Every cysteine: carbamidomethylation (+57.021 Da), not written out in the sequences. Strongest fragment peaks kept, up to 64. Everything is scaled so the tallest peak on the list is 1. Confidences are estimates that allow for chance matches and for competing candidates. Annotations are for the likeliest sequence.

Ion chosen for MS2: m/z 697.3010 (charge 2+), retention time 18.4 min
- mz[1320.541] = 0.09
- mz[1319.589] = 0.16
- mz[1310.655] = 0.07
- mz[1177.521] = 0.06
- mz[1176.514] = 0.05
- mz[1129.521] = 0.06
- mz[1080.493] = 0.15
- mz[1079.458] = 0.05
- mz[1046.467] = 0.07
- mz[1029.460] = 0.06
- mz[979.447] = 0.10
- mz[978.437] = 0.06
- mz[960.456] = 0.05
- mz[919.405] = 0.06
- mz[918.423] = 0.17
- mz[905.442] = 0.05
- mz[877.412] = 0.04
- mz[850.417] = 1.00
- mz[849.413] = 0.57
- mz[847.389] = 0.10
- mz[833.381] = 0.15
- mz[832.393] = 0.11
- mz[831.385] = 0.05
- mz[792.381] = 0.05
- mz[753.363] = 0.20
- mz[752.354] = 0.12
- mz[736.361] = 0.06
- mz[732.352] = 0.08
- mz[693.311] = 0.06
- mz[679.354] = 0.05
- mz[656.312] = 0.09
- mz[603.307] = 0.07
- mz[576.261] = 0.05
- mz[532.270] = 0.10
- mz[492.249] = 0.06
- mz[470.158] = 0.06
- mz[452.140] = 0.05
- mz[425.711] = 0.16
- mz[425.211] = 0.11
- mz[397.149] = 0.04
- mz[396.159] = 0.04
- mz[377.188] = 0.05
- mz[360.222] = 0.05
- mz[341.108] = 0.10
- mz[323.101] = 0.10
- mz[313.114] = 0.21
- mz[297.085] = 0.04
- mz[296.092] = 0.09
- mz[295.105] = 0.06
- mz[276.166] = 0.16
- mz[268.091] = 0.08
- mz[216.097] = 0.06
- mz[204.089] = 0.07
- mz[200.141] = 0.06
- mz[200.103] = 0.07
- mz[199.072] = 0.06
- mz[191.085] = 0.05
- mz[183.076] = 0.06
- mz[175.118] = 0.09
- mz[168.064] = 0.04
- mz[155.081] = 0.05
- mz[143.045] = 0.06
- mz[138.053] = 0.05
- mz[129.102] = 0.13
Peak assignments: y3 +NVK at 360.222, y5 +GD at 532.270, y6 +A at 603.307, y7 +E at 732.352, y8 +D at 847.389, y9 +A at 918.423, y10 +Q at 1046.467, y1-H2O at 129.102, y10-NH3 at 1029.460, a2 at 191.085
Candidate peptides:
- MSEQADEAGDNVK, probability 90%
Mods: none | Chemical formula: C54H88N16O25S | Bonds covered: 7 of 12 | Neutral mass: 1392.587 Da

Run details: Sample details: organism: Paraescarpia echinospica with endosymbiont; material: trophosome; setting: deep-sea cold seep. The peptides result from digestion with trypsin. MS instrument: LTQ Orbitrap.